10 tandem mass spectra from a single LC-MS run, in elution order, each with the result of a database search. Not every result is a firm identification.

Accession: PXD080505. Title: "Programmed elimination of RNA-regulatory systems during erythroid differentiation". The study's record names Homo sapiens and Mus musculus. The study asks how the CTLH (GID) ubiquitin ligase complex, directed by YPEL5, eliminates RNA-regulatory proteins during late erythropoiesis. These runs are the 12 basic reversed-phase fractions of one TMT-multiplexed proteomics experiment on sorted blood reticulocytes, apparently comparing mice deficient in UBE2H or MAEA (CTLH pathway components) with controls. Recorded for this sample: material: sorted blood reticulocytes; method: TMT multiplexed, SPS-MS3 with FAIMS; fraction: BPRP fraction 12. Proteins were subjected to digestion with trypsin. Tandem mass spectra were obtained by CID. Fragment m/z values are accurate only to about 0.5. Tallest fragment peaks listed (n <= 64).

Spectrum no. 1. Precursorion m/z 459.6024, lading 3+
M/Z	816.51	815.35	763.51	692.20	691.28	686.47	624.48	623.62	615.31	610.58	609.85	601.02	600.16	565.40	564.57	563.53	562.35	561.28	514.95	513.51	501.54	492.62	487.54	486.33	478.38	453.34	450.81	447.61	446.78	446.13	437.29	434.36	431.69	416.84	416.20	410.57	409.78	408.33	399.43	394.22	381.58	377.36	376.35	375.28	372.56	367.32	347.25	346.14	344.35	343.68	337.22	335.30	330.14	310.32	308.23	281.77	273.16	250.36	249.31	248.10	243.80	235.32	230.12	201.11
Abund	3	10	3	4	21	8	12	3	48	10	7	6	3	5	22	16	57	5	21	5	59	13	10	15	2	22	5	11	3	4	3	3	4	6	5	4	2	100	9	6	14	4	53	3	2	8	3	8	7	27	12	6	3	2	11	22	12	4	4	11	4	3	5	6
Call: K[+229.1629]QEAEWK[+229.1629]
Certainty: 75%
Ions assigned: 376.35 y1 +K[+229.1629] | 562.35 y2 +W | 281.77 y2^2 | 691.28 y3 +E | 346.14 y3^2 | 381.58 y4^2 +A | 486.33 b2 +K[+229.1629]Q | 615.31 b3 +E | 308.23 b3^2 | 686.47 b4 +A | 343.68 b4^2 | 815.35 b5 +E | 408.33 b5^2 | 501.54 b6^2 +W | 399.43 b5-18^2 | 377.36 y1 isotope | 563.53 y2 isotope | 692.20 y3 isotope | 816.51 b5 isotope

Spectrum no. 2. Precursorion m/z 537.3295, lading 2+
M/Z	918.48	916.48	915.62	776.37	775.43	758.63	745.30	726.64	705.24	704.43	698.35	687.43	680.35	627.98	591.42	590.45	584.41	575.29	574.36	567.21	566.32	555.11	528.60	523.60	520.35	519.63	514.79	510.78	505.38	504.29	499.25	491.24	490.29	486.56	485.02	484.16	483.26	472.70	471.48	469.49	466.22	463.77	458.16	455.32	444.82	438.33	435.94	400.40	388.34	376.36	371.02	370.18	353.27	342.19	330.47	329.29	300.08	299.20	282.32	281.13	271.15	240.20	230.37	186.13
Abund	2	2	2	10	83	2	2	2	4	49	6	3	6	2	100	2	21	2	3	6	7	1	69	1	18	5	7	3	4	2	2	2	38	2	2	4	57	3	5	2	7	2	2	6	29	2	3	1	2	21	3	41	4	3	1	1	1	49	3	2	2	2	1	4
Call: NAIAITNK[+229.1629]
Certainty: 99%
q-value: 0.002; Order taken from the database: N1-A2
Ions assigned: 376.36 y1 +K[+229.1629] | 490.29 y2 +N | 591.42 y3 +T | 704.43 y4 +I | 775.43 y5 +A | 388.34 y5^2 | 444.82 y6^2 +I | 186.13 b2 +NA | 299.20 b3 +I | 370.18 b4 +A | 483.26 b5 +I | 584.41 b6 +T | 698.35 b7 +N | 574.36 y3-17 | 687.43 y4-17 | 466.22 b5-17 | 566.32 b6-18 | 680.35 b7-18 | 271.15 a3 | 342.19 a4 | 455.32 a5 | 528.60 parent-18^2 | 371.02 b4 isotope | 484.16 b5 isotope | 491.24 y2 isotope | 705.24 y4 isotope | 776.37 y5 isotope

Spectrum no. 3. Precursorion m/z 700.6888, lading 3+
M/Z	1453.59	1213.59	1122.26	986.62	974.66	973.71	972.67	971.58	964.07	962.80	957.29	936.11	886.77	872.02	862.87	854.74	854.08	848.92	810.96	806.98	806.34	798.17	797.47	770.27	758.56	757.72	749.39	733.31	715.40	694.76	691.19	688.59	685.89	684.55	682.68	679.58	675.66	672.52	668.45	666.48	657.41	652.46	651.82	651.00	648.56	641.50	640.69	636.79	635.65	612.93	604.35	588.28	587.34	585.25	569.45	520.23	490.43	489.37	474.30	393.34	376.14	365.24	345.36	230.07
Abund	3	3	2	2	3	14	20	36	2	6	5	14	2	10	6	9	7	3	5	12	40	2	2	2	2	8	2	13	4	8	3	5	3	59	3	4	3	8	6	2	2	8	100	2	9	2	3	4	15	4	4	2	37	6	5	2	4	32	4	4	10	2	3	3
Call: [+229.1629]-YSSVYGASVSDEDLK[+229.1629] with a sodium ion in place of a proton (+21.982 Da) (unlocalised)
Certainty: 90%
Ions assigned: 376.14 y1 +K[+229.1629] | 489.37 y2 +L | 604.35 y3 +D | 733.31 y4 +E | 810.96 y13^2 | 854.74 y14^2 +S | 393.34 b1 +[+229.1629]-Y | 684.55 b11^2 | 806.34 b13^2 +ED | 862.87 b14^2 +L | 587.34 y3-17 | 715.40 y4-18 | 365.24 a1 | 694.76 parent-18^3 | 490.43 y2 isotope | 588.28 y3-17 isotope

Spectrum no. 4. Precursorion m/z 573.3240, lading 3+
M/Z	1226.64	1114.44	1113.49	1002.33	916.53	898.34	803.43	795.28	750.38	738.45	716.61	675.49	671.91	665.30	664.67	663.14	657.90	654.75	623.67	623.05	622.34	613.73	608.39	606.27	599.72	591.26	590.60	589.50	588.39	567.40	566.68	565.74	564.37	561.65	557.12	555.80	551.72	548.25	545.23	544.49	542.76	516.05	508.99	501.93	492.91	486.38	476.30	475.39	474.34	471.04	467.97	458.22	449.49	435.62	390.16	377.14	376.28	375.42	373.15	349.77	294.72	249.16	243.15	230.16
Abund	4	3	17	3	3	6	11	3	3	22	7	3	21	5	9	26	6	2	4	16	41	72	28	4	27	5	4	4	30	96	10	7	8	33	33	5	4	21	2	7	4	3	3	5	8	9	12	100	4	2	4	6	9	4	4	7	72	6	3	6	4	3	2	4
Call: QNFIQHFSQIVK[+229.1629]
Certainty: 99%
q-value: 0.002; Order taken from the database: Q1-N2, H6-F7
Ions assigned: 376.28 y1 +K[+229.1629] | 475.39 y2 +V | 588.39 y3 +I | 294.72 y3^2 | 716.61 y4 +Q | 803.43 y5 +S | 544.49 y7^2 +HF | 608.39 y8^2 +Q | 664.67 y9^2 +I | 738.45 y10^2 +F | 243.15 b2 +QN | 390.16 b3 +F | 501.93 b8^2 | 565.74 b9^2 +Q | 622.34 b10^2 +I | 671.91 b11^2 +V | 373.15 b3-17 | 750.38 b6-18 | 449.49 b7-18^2 | 1113.49 b9-17 | 1226.64 b10-17 | 663.14 b11-18^2 | 557.12 b9-18^2 or b9-17^2 | 613.73 b10-18^2 or b10-17^2 | 567.40 parent-18^3 | 377.14 y1 isotope | 476.30 y2 isotope | 589.50 y3 isotope | 1114.44 b9-17 isotope

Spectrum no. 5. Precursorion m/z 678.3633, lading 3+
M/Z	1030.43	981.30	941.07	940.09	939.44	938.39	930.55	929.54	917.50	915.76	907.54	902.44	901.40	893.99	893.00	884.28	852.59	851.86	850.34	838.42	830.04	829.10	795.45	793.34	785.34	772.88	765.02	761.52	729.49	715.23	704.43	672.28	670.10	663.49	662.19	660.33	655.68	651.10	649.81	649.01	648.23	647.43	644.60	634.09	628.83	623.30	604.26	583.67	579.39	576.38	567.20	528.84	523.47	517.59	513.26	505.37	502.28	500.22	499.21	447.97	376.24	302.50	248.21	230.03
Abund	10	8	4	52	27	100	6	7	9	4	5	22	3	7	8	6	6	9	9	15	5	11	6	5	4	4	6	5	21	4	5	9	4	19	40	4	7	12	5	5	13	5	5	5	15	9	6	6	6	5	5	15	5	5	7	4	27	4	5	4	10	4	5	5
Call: [+229.1629]-TIC[+57.0215]AILENYQAEK[+229.1629] with a sodium ion in place of a proton (+21.982 Da); the site is not settled
Certainty: 40%
Ions assigned: 376.24 y1 +K[+229.1629] | 505.37 y2 +E | 704.43 y4 +QA | 981.30 y6 +NY | 623.30 y8^2 +LE[+21.9819] | 795.45 y11^2 +C[+57.0215]AI | 851.86 y12^2 +I | 604.26 b3 +[+229.1629]-TIC[+57.0215] | 901.40 b6 +AIL | 729.49 b10^2 | 765.02 b11^2 +A | 850.34 y5-17

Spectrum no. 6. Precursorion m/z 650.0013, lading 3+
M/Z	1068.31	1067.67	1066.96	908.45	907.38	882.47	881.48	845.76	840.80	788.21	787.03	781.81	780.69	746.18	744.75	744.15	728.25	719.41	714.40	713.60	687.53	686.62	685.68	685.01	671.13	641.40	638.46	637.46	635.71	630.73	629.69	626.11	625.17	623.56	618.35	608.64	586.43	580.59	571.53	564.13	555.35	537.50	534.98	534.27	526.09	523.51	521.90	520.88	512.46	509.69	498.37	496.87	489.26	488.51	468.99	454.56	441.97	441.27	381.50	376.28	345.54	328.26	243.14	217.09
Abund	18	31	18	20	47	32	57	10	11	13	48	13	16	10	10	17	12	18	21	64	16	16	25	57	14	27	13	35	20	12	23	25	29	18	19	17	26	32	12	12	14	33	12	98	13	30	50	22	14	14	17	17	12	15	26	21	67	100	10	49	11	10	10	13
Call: [+229.1629]-M[+15.9949]MLSAQC[+57.0215]PFGGFK[+229.1629]
Certainty: 60%
Lower-ranked matches: [+229.1629]-MM[+15.9949]LSAQC[+57.0215]PFGGFK[+229.1629] 40%
Same sequence; the site is what is uncertain.
Ions assigned (first sequence): 376.28 y1 +K[+229.1629] | 523.51 y2 +F | 580.59 y3 +G | 637.46 y4 +G | 881.48 y6 +PF | 441.27 y6^2 | 907.38 b6 | 454.56 b6^2 | 1067.67 b7 +C[+57.0215] | 534.27 b7^2 | 685.01 b10^2 +PFG | 713.60 b11^2 +G | 638.46 y4 isotope | 882.47 y6 isotope | 908.45 b6 isotope

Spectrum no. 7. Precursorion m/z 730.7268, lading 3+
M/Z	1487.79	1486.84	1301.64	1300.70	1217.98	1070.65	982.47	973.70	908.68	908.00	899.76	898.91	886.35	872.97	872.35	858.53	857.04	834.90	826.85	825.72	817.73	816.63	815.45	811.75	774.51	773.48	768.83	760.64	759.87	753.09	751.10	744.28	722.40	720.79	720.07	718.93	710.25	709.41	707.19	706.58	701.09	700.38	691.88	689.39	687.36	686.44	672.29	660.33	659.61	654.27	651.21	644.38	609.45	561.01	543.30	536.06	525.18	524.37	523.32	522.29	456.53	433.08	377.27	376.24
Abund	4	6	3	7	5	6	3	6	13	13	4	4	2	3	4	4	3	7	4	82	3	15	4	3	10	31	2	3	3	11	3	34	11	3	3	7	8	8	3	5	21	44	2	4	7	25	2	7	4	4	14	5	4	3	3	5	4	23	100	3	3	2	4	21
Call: IISAASEGGANVFTVSYFK[+229.1629]
Certainty: 99%
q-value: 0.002; Order taken from the database: S3-S6, G8-V12, T14-V15
Ions assigned: 376.24 y1 +K[+229.1629] | 523.32 y2 +F | 686.44 y3 +Y | 773.48 y4 +S | 561.01 y7^2 +FTV | 759.87 y12^2 | 982.47 y17^2 | 543.30 b6 | 672.29 b7 +E | 1070.65 b12 | 609.45 b13^2 +F | 709.41 b15^2 +TV | 753.09 b16^2 +S | 908.00 b18^2 +YF | 722.40 y11-18^2 | 1300.70 b14-18 | 700.38 b15-18^2 | 744.28 b16-18^2 | 825.72 b17-18^2 | 377.27 y1 isotope | 524.37 y2 isotope | 687.36 y3 isotope | 774.51 y4 isotope | 1301.64 b14-18 isotope

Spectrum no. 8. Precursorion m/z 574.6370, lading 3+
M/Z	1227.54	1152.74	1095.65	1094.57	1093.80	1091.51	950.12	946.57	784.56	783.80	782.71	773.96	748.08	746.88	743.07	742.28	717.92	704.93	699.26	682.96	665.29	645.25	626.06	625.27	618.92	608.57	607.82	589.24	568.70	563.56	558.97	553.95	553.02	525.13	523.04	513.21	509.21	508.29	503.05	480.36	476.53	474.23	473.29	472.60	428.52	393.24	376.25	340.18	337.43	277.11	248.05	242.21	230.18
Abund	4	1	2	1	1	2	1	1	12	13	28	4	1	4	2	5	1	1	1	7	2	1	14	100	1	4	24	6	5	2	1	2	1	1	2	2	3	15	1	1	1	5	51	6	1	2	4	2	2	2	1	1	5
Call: no peptide assigned

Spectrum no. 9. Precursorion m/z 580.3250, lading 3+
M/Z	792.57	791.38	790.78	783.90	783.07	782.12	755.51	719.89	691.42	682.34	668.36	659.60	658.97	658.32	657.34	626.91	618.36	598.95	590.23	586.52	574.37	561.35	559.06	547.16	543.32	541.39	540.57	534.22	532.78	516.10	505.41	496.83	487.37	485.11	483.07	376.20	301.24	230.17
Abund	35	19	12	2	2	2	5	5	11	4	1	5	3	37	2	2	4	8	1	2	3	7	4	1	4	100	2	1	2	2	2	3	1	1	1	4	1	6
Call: [+229.1629]-ALEDLAQELEK[+229.1629], carrying a sodium ion in place of a proton (+21.982 Da) at an undetermined site
Certainty: 90%
Ions assigned: 376.20 y1 +K[+229.1629] | 618.36 y3 +LE | 541.39 y7^2 | 598.95 y8^2 +D | 719.89 y10^2 +LE | 543.32 b3 +[+229.1629]-ALE | 658.32 b4 +D | 561.35 b8^2 | 682.34 b10^2 +LE | 574.37 parent-18^3

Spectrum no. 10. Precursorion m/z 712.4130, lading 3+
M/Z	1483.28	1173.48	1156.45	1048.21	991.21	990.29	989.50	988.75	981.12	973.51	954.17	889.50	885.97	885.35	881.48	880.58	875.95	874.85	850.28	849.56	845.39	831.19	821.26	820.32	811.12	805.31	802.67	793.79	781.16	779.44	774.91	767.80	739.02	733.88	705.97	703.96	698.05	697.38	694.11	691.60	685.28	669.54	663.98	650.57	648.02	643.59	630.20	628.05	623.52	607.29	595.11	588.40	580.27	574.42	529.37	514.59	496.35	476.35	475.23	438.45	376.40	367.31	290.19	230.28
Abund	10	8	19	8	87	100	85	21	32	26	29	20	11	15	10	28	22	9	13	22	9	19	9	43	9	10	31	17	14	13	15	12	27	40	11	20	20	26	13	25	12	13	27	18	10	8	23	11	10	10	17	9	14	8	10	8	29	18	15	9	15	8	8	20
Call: no confident match